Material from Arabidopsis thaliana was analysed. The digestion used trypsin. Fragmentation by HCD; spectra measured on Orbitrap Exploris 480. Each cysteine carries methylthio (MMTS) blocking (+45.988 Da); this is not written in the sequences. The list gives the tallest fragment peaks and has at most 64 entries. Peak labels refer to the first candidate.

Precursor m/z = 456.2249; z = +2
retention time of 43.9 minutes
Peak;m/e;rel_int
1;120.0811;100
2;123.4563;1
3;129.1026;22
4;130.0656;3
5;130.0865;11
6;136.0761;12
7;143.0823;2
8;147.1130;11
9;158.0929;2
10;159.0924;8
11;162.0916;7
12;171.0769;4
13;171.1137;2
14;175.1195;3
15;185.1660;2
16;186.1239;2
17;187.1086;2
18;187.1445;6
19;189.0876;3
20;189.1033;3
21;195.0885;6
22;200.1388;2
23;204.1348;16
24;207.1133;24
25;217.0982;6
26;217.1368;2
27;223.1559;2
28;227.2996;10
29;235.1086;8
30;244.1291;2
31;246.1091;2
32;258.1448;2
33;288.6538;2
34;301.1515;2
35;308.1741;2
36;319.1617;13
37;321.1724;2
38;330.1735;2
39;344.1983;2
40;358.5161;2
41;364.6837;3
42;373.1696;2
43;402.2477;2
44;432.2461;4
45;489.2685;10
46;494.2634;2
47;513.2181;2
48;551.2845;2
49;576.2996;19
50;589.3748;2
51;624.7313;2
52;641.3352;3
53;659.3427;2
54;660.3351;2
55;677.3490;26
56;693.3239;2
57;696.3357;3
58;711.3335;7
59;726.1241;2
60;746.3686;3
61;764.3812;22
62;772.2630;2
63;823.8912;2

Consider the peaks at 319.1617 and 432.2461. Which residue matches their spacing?
Gap: 113.0844 | Match: leucine or isoleucine (L/I) | Residue mass: 113.0841

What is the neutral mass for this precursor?
By the relation M = (m/z − 1.00728) × 2, M is 910.435 Da.

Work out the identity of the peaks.
y1 147.11, y2 204.13, y3 319.16, y4 432.25, y5 489.27, y6 576.30, y6^2 288.65, y7 677.35, y8 764.38, b2 235.11, y1-H2O 129.10, y1-NH3 130.09, y2-H2O 186.12, y2-NH3 187.11, y3-H2O 301.15, y7-H2O 659.34, y7-H2O^2 330.17, y8-H2O 746.37, b2-H2O 217.10, a2 207.11, ST-H2O internal 171.08, GL internal 171.11, ST internal 189.09, TSG internal 246.11, SGL internal 258.14, SGLD internal 373.17, imm F 120.08

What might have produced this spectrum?
FSTSGLDGK
Assignment confidence: near certain

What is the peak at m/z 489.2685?
m/z 489.2685 = y5; the last 5 residues (GLDGK), charge 1+.

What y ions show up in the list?
y1, y2, y3, y4, y5, y6, y7 and y8.

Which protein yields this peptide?
Actin-related protein 2/3 complex subunit 1A (ARPC1A, O80856), residues 353 to 361 (other genes whose proteins hold it: 9).

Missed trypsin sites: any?
No, none.